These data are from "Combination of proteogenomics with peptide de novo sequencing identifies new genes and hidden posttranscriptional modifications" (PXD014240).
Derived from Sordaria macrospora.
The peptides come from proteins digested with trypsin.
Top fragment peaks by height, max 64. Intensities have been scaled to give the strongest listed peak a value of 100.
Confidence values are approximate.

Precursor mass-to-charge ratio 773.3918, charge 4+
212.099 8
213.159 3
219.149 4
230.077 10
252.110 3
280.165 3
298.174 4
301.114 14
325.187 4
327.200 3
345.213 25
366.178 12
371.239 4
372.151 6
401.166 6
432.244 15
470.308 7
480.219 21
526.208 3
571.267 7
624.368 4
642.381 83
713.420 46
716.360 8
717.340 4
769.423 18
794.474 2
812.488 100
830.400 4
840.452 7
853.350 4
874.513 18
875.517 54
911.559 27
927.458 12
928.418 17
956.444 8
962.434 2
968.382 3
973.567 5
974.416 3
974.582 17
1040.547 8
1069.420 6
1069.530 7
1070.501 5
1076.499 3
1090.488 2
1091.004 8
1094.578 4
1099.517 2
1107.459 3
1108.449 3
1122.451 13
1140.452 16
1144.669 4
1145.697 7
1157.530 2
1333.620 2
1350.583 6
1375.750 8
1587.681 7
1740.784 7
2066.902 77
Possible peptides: {"DLHNPM[Oxidation]EDTAPIKFDDPNLVVAPLSPTK": "99%"}
Chemical formula: C137H216N34O45S
Share of listed intensity explained: 64%
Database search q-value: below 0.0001
Measured neutral mass: 3089.538 Da
Residues whose order the peaks leave open: D1-L2, P5-E7, P11-I12, K13-D15, P17-N18, P23-L24, P26-K28
Fragment annotation:
812.488  y8
642.381  y6
2066.902  b18
713.420  y7
911.559  y9
345.213  y3
480.219  b4
928.418  b16^2
1140.452  b10
432.244  y4
1122.451  b10-H2O
366.178  b3
716.360  y26^4
1740.784  b15
1350.583  b12
1069.420  b9
853.350  b7
624.368  y6-H2O
325.187  internal PNL
298.174  internal PLS
526.208  b9-H2O^2
252.110  internal HN
968.382  b8
213.159  internal LV
327.200  y3-H2O
280.165  internal PLS-H2O
1090.488  b19^2
794.474  y8-H2O